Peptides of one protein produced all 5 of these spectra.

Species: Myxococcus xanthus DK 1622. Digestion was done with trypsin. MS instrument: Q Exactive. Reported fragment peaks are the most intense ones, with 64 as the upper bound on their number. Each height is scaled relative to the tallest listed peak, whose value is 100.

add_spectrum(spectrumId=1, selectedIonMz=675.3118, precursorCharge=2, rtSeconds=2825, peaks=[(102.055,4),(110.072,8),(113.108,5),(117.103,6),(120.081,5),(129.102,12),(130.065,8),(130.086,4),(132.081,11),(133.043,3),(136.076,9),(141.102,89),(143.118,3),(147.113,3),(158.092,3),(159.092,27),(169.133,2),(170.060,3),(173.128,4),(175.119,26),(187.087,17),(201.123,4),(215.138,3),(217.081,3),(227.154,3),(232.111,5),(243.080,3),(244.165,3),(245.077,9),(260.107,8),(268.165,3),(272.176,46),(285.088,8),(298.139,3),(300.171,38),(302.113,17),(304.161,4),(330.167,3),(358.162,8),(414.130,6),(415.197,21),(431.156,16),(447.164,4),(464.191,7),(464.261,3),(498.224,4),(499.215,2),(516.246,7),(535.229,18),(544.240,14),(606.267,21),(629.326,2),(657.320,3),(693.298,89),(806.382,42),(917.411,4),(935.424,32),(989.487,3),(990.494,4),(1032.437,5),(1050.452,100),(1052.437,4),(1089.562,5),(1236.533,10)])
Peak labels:
* 175.12 = y1 +R
* 304.16 = y2 +E
* 464.19 = y3 +C[+57.0215]
* 535.23 = y4 +A
* 606.27 = y5 +A
* 693.30 = y6 +S
* 806.38 = y7 +I
* 935.42 = y8 +E
* 1050.45 = y9 +D
* 1236.53 = y10 +W
* 300.17 = b2 +IW
* 415.20 = b3 +D
* 544.24 = b4 +E
* 657.32 = b5 +I
* 158.09 = y1-NH3
* 447.16 = y3-NH3
* 917.41 = y8-H2O
* 1032.44 = y9-H2O
* 272.18 = a2
* 516.25 = a4
* 629.33 = a5
* 173.13 = int(IS-CO)
* 201.12 = int(IS)
* 217.08 = int(DE-CO)
* 245.08 = int(DE)
* 302.11 = int(WD)
* 330.17 = int(EIS)
* 358.16 = int(DEI)
* 431.16 = int(WDE)
* 102.06 = immonium E
* 133.04 = immonium C(cam)
* 159.09 = immonium W
Suggested sequence: IWDEISAAC[+57.0215]ER, near certain

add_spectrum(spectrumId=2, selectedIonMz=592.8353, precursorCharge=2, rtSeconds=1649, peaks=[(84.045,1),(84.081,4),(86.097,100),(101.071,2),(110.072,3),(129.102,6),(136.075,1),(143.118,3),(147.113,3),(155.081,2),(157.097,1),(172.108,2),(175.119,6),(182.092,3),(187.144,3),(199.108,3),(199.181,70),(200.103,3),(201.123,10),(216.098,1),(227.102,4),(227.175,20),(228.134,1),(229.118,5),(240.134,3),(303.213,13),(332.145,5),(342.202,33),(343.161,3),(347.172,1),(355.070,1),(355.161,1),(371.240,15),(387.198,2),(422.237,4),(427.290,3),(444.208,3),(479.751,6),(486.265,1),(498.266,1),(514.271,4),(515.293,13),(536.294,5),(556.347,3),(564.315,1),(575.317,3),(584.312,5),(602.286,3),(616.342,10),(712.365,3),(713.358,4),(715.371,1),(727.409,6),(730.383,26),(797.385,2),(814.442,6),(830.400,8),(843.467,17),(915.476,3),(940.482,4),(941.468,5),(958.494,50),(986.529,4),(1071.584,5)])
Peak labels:
* 147.11 = y1 +K
* 303.21 = y2 +R
* 515.29 = y4 +PD
* 616.34 = y5 +T
* 730.38 = y6 +N
* 843.47 = y7 +I
* 422.24 = y7(2+)
* 958.49 = y8 +D
* 479.75 = y8(2+)
* 1071.58 = y9 +I
* 536.29 = y9(2+)
* 227.18 = b2 +II
* 342.20 = b3 +D
* 129.10 = y1-H2O
* 498.27 = y4-NH3
* 713.36 = y6-NH3
* 940.48 = y8-H2O
* 941.47 = y8-NH3
* 199.18 = a2
* 199.11 = int(TP)
* 201.12 = int(ID-CO)
* 216.10 = int(NT)
* 228.13 = int(IN)
* 229.12 = int(ID)
* 343.16 = int(DIN)
* 444.21 = int(DINT)
* 84.08 = immonium K-NH3
* 86.10 = immonium L/I
Suggested sequence: IIDINTPDRK, near certain
Further peaks fit a co-eluting peptide: QAATSGALDPVR, 2+, precursor 593.31. Ions: y1 175.12, b2 200.10, y3 371.24, y4 486.27, y7 727.41, y8 814.44, y10 986.53

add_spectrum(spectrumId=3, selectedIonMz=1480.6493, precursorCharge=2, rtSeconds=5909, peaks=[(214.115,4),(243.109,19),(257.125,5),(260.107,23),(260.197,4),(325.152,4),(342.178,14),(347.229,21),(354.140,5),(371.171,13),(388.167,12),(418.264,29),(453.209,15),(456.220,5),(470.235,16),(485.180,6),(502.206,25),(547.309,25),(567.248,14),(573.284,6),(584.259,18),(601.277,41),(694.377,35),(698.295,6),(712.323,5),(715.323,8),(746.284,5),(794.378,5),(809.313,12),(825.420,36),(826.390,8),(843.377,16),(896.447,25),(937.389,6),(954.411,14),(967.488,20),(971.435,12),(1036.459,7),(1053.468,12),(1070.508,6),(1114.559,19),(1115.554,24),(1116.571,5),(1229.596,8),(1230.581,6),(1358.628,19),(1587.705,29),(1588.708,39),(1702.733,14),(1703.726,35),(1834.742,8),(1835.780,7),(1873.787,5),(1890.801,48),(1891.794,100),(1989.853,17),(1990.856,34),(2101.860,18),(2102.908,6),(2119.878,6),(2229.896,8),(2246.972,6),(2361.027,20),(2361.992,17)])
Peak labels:
* 260.20 = y2 +LK
* 347.23 = y3 +S
* 418.26 = y4 +A
* 547.31 = y5 +E
* 694.38 = y6 +F
* 825.42 = y7 +M
* 896.45 = y8 +A
* 967.49 = y9 +A
* 1114.56 = y10 +F
* 1229.60 = y11 +D
* 1358.63 = y12 +E
* 1587.71 = y15 +GGD
* 1702.73 = y16 +D
* 1890.80 = y18 +GM
* 1989.85 = y19 +V
* 260.11 = b2 +MQ
* 388.17 = b3 +Q
* 502.21 = b4 +N
* 601.28 = b5 +V
* 715.32 = b6 +N
* 843.38 = b7 +Q
* 971.44 = b8 +Q
* 1070.51 = b9 +V
* 1873.79 = y18-NH3
* 937.39 = y18-NH3(2+)
* 485.18 = b4-NH3
* 584.26 = b5-NH3
* 698.30 = b6-NH3
* 954.41 = b8-NH3
* 1053.47 = b9-NH3
* 573.28 = a5
* 243.11 = int(QN)
* 257.13 = int(QQ)
* 342.18 = int(QNV)
* 371.17 = int(QQN)
* 456.22 = int(QNVN)
* 470.24 = int(QQNV)
* 1115.55 = y10 isotope
* 1588.71 = y15 isotope
* 1891.79 = y18 isotope
* 1990.86 = y19 isotope
Suggested sequence: MQQNVNQQVGMDGGDEDFAAMFEASLK, near certain

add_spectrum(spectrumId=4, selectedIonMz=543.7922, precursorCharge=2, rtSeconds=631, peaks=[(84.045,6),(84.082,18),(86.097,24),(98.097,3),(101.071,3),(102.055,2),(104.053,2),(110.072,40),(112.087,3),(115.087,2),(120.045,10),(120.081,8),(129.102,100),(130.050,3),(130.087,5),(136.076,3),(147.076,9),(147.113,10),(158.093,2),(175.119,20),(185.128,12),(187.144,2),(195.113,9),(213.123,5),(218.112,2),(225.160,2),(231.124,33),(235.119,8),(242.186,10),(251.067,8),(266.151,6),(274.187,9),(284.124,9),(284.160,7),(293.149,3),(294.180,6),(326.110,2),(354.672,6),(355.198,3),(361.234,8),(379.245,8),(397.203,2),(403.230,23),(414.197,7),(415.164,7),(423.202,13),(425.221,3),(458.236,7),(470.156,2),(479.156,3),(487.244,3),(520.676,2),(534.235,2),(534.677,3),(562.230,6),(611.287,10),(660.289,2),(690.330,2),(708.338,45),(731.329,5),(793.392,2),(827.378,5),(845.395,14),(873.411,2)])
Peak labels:
* 147.11 = y1 +K
* 294.18 = y2 +F
* 425.22 = y3 +M
* 611.29 = y5 +GE
* 708.34 = y6 +P
* 354.67 = y6(2+)
* 845.40 = y7 +H
* 423.20 = y7(2+)
* 487.24 = y8(2+) +K
* 242.19 = b2 +IK
* 379.25 = b3 +H
* 397.20 = b7(2+)
* 129.10 = y1-H2O
* 130.09 = y1-NH3
* 690.33 = y6-H2O
* 827.38 = y7-H2O
* 414.20 = y7-H2O(2+)
* 225.16 = b2-NH3
* 361.23 = b3-H2O
* 284.12 = int(PGE)
* 415.16 = int(PGEM)
* 562.23 = int(PGEMF)
* 84.05 = immonium E-H2O
* 84.08 = immonium K-NH3
* 86.10 = immonium L/I
* 102.06 = immonium E
* 104.05 = immonium M
* 110.07 = immonium H
* 120.08 = immonium F
Suggested sequence: IKHPGEMFK, near certain

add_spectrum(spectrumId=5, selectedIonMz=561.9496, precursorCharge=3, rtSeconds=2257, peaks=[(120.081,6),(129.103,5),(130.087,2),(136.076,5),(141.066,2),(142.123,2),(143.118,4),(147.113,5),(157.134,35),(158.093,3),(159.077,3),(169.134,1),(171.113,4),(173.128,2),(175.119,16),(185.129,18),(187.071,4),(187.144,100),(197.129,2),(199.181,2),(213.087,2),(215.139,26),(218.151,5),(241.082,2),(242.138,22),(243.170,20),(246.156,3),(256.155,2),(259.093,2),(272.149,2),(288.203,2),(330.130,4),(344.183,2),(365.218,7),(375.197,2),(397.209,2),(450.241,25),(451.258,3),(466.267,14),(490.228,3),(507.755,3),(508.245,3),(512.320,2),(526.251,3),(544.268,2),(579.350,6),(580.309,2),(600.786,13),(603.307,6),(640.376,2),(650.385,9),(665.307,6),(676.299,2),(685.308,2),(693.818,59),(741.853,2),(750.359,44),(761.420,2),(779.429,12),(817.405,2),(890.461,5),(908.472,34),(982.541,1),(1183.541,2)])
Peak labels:
* 175.12 = y1 +R
* 288.20 = y2 +L
* 580.31 = y4 +EY
* 450.24 = y6(2+) +YR
* 507.76 = y7(2+) +D
* 600.79 = y9(2+) +GE
* 665.31 = y10(2+) +E
* 693.82 = y11(2+) +G
* 750.36 = y12(2+) +I
* 185.13 = b2 +AL
* 158.09 = y1-NH3
* 1183.54 = y9-NH3
* 685.31 = y11-NH3(2+)
* 741.85 = y12-NH3(2+)
* 466.27 = b5-H2O
* 157.13 = a2
* 143.12 = int(IG-CO)
* 159.08 = int(GE-CO)
* 171.11 = int(IG)
* 187.07 = int(GE)
* 136.08 = immonium Y
Suggested sequence: ALIGEGEDYREYLR, near certain
Further peaks fit a co-eluting peptide: TLEEAITFAK, 2+, precursor 561.81. Ions: y1 147.11, b2 215.14, y2 218.15, b3 344.18, y3 365.22, y5 579.35, y6 650.39, y7 779.43, y8 908.47

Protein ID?
Small ribosomal subunit protein bS1 (rpsA, Q1D5U8).

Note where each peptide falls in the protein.
MQQNVNQQVGMDGGDEDFAAMFEASLK (1-27), IWDEISAACER (111-121), IKHPGEMFK (418-426), IIDINTPDRK (521-530), ALIGEGEDYREYLR (537-550).

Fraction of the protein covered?
Coverage 12% (71/570 residues).